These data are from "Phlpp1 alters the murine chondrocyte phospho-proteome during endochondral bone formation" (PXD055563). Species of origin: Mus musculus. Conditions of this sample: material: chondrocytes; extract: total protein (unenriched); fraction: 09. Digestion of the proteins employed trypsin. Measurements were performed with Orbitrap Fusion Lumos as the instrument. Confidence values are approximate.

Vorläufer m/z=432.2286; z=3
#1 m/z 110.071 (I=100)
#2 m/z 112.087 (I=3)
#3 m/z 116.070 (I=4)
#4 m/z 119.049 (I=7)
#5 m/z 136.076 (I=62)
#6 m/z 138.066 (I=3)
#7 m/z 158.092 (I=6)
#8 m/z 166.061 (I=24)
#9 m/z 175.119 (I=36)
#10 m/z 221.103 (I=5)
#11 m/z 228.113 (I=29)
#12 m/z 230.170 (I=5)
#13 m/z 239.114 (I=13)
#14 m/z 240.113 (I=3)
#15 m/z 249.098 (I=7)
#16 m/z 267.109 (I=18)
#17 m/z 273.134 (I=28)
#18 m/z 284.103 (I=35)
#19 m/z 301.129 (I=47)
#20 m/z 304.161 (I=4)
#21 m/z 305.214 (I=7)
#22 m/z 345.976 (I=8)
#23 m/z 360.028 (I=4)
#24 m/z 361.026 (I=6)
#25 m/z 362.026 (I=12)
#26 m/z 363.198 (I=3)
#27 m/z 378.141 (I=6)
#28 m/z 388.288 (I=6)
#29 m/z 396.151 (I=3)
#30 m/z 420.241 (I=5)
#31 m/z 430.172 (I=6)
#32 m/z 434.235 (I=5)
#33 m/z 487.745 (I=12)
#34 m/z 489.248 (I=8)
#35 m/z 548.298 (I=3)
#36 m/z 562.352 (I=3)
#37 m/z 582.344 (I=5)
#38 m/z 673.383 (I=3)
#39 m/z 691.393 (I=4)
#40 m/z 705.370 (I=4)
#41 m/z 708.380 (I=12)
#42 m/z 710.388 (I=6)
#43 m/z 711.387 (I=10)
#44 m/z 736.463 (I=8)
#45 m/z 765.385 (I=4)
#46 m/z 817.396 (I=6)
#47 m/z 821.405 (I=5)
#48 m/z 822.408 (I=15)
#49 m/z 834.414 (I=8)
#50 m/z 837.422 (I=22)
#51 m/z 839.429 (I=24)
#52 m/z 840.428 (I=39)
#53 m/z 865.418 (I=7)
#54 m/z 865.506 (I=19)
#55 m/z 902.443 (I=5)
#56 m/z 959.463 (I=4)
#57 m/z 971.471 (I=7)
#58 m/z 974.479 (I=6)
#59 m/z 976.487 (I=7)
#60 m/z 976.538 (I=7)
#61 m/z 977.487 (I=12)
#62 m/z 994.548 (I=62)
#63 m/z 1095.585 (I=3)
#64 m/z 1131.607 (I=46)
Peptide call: YHEEK[+304.2071]ER [99%]
Calculated mass: 1293.6638 Da; Bond coverage: 6 of 6; Species: Mus musculus; Measured neutral mass: 1293.664 Da; Order not fixed by the main ion series: none
Ion assignments: immonium H (110.071); immonium R-NH3 (112.087); immonium Y (136.076); y1-NH3 (158.092); y1 (175.119); int(HE-CO) (239.114); int(HE-H2O) (249.098); int(HE) (267.109); a2 (273.134); b2 (301.129); y2 (304.161); cleaved tag (305.214); int(HEE-H2O) (378.141); int(HEE) (396.151); b3 (430.172); b5-NH3^2 (487.745); int(EK[+304.2071]) (562.352); int(EEK[+304.2071]-H2O) (673.383); int(EEK[+304.2071]) (691.393); y3 (736.463); y4 (865.506); y5-H2O (976.538); y5 (994.548); y6 (1131.607)